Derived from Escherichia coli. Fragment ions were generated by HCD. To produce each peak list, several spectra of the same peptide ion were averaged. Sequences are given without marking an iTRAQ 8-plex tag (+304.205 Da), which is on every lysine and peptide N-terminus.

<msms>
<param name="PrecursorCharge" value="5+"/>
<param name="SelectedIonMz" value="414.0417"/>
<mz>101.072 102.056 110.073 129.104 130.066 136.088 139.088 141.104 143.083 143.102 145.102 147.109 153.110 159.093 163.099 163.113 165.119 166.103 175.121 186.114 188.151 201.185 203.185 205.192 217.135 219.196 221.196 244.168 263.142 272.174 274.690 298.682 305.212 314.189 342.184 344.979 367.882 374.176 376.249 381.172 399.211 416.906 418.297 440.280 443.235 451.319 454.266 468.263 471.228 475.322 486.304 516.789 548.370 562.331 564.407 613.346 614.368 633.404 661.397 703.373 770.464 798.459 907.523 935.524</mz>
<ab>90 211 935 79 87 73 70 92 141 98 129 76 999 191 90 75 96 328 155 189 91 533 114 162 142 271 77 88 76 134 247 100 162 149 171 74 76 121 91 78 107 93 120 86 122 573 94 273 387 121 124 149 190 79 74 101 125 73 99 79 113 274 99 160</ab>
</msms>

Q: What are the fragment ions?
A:
- 451.319: y1
- 548.370: y2
- 274.690: y2^2
- 418.297: b1
- 475.322: b2
- 661.397: b3
- 798.459: b4
- 935.524: b5
- 468.263: b5^2
- 516.789: b6^2
- 703.373: b9^2
- 633.404: a3
- 770.464: a4
- 907.523: a5
- 342.184: int. PPF
- 374.176: int. PFE
- 381.172: int. GWH
- 471.228: int. PPFE
- 102.056: immonium E
- 110.073: immonium H
- 159.093: immonium W
- 305.212: whole tag

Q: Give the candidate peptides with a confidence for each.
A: LGWHHPPFEIPK
Est. probability: 0.99